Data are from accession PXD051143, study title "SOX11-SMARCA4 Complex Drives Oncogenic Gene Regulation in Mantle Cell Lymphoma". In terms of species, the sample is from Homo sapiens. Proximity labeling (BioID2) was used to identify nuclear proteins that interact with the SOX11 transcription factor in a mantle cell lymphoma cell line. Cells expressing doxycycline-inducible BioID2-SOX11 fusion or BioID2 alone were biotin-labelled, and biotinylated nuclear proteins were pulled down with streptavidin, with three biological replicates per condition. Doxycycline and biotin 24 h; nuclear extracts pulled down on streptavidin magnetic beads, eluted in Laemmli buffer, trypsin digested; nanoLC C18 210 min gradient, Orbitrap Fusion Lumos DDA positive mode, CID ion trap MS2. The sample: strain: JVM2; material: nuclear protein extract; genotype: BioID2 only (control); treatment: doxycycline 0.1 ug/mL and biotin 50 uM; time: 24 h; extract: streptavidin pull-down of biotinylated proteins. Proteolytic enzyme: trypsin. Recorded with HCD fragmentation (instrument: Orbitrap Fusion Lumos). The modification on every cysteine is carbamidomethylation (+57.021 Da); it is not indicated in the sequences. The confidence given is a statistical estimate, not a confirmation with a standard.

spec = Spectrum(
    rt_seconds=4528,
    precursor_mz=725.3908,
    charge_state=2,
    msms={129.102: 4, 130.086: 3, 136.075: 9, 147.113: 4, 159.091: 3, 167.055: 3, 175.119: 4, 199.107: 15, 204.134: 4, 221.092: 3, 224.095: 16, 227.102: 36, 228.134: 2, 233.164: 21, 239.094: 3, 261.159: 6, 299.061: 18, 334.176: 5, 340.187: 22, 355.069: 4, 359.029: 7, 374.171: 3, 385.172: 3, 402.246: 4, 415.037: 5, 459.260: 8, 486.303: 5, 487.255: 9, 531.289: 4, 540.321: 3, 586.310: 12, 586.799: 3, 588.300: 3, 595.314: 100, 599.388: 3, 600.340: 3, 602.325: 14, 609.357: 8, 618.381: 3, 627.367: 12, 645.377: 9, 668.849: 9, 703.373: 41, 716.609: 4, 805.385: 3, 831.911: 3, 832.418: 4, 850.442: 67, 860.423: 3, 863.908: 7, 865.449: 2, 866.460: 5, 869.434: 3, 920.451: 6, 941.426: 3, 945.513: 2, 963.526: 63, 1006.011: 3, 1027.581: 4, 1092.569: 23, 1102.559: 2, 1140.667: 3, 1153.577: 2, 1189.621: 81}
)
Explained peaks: 175.12: y1 +R, 402.25: y3 +NL, 531.29: y4 +E, 602.33: y5 +A, 703.37: y6 +T, 850.44: y7 +F, 963.53: y8 +L, 1092.57: y9 +E, 1189.62: y10 +P, 595.31: y10++, 668.85: y11++ +F, 261.16: b2 +LF, 487.26: b4 +PE, 600.34: b5 +L, 945.51: y8-H2O, 586.31: y10-H2O++, 586.80: y10-NH3++, 233.16: a2, 459.26: a4, 199.11: int(PE-CO), 227.10: int(PE), 228.13: int(NL), 340.19: int(PEL), 374.17: int(FPE), 588.30: int(PELFT)
Match: LFPELFTAENLR
Match probability: 99%
Also possible: none in contention
Chemical formula: C68H104N16O19
Monoisotopic mass: 1448.7664 Da
Explained intensity: 74%
Bond coverage: 10 of 11
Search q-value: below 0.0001
Source protein: BEN domain-containing protein 3 (BEND3, Q5T5X7)
Species: Homo sapiens
Precursor neutral mass: 1448.767 Da